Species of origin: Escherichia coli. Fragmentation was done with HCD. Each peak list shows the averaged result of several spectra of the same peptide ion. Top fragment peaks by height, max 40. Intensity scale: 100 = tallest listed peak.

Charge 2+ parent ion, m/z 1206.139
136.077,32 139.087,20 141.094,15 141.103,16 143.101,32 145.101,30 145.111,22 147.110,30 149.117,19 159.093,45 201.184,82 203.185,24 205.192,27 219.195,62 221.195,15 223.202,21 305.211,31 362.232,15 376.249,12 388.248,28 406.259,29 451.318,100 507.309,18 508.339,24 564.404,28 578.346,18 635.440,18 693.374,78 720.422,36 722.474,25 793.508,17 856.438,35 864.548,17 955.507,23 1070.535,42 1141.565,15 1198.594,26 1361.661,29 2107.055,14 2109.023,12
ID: (+304.21)-TTADYVDAGYWAASAIK(+304.21)
Confidence: firm, 99%
PTMs: an iTRAQ 8-plex tag on the N-terminus and an iTRAQ 8-plex tag on K17
Theoretical neutral mass: 2410.2630 Da
Share of listed intensity explained: 53%
Order taken from the database: none
Labelled peaks: 451.318 = y1; 564.404 = y2; 635.440 = y3; 722.474 = y4; 793.508 = y5; 864.548 = y6; 406.259 = b1; 507.309 = b2; 578.346 = b3; 693.374 = b4; 856.438 = b5; 955.507 = b6; 1070.535 = b7; 1141.565 = b8; 1198.594 = b9; 1361.661 = b10; 136.077 = imm(Y); 159.093 = imm(W); 305.211 = cleaved tag